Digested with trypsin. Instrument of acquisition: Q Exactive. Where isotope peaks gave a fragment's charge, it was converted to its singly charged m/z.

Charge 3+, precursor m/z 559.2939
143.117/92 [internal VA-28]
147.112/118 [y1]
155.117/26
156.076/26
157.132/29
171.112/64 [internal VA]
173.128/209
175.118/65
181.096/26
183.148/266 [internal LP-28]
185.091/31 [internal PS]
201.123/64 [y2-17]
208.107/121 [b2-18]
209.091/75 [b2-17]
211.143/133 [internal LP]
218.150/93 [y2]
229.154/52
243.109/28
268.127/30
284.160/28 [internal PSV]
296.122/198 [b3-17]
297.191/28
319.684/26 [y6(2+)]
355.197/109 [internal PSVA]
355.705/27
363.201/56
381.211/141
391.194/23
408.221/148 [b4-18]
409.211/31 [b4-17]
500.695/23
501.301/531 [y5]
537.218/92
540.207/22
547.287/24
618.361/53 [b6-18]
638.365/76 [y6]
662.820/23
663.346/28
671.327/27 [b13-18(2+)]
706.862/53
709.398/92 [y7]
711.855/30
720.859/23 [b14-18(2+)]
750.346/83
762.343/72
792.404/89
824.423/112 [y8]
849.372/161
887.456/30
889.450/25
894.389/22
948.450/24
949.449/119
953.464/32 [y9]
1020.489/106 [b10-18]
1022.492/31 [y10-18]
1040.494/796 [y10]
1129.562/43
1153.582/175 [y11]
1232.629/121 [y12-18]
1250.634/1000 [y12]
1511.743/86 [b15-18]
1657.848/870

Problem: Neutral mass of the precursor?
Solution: 1674.860 Da = 3 × (m/z − 1.00728).

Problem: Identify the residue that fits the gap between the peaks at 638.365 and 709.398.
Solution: The interval measures 71.033 and matches alanine (A), residue mass 71.037.

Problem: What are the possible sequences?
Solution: QPSLPLSEDAHPSVAK (confidence 0.99)

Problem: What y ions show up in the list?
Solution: y1, y2, y5, y6, y7, y8, y9, y10, y11 and y12.